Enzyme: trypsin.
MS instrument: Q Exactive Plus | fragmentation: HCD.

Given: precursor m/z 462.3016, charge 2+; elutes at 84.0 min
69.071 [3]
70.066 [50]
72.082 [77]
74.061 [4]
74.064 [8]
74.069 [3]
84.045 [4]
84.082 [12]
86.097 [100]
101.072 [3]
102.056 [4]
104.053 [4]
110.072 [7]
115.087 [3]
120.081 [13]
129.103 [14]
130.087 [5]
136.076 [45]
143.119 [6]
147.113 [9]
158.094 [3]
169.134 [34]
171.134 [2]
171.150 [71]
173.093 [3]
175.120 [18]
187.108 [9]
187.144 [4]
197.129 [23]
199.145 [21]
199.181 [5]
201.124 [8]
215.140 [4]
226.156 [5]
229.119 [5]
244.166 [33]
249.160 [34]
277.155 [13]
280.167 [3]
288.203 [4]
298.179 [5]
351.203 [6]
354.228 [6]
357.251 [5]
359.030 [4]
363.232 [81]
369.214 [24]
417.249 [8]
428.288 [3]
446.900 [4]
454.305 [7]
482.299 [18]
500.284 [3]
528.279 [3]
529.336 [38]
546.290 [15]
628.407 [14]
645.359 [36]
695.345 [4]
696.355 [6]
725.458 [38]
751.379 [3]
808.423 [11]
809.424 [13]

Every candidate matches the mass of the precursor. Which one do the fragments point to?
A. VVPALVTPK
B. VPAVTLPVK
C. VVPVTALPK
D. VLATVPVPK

C.

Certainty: confident, 99%
Peak assignments:
| m/z | ion |
|---|---|
| 70.066 | imm. P |
| 72.082 | imm. V |
| 74.061 | imm. T |
| 84.082 | imm. K-NH3 |
| 86.097 | imm. L/I |
| 129.103 | y1-H2O |
| 130.087 | y1-NH3 |
| 147.113 | y1 |
| 169.134 | int VP-CO |
| 171.150 | a2 |
| 173.093 | int TA |
| 197.129 | int VP |
| 199.145 | b2 |
| 201.124 | int VT |
| 226.156 | y2-H2O |
| 244.166 | y2 |
| 280.167 | int PVT-H2O |
| 298.179 | int PVT |
| 354.228 | y7-H2O^2+ |
| 357.251 | y3 |
| 363.232 | y7^2+ |
| 369.214 | int PVTA |
| 428.288 | y4 |
| 482.299 | int PVTAL |
| 529.336 | y5 |
| 628.407 | y6 |
| 725.458 | y7 |
Another precursor seems to contribute: IYVEIER (2+), giving y1 175.120, b2 277.155, y3 417.249, y4 546.290, y5 645.359, y6 808.423